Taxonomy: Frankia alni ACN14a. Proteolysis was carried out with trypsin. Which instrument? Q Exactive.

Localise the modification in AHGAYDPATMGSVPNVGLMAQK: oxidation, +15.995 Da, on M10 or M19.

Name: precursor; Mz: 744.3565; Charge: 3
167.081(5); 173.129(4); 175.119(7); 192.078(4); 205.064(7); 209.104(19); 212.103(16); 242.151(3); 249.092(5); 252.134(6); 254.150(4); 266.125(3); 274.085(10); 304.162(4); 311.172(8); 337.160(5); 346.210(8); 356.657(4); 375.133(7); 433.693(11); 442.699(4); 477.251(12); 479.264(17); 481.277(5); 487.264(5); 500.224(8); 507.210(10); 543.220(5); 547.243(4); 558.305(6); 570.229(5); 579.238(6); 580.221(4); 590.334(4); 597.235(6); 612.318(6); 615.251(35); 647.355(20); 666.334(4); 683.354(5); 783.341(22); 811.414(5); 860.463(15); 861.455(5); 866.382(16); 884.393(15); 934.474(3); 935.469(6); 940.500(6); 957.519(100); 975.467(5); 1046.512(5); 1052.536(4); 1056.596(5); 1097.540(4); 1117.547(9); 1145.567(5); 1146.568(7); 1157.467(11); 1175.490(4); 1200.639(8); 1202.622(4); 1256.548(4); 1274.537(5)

Take y9++ at 479.264, y6 at 647.355 and y9 at 957.519: this evidence fits M10 and not M19. Assigned site M10: AHGAYDPATM[Oxidation]GSVPNVGLMAQK.

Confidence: 0.99
Annotated peaks: 205.064: int M[Oxidation]G, 209.104: b2, 212.103: int PN, 249.092: int TM[Oxidation], 266.125: b3, 311.172: int VPN, 337.160: b4, 346.210: y3, 356.657: b7++, 433.693: b9-H2O++, 442.699: b9++, 477.251: y4, 479.264: y9++, 481.277: int PNVGL, 500.224: b5, 507.210: b10-H2O++, 579.238: b12-H2O++, 590.334: y5, 597.235: b6-H2O, 612.318: int PNVGLM, 615.251: b6, 647.355: y6, 783.341: b8, 860.463: y8, 866.382: b9-H2O, 884.393: b9, 940.500: y9-NH3, 957.519: y9, 1056.596: y10, 1157.467: b12-H2O, 1175.490: b12, 1200.639: y12, 1256.548: b13-H2O, 1274.537: b13
Probable co-eluting peptide: QNLHTNVAGVVYYNVAPSQR, 3+, precursor 744.05. Ions: 175.119: y1, 487.264: y4, 934.474: y8, 935.469: b9, 1097.540: y9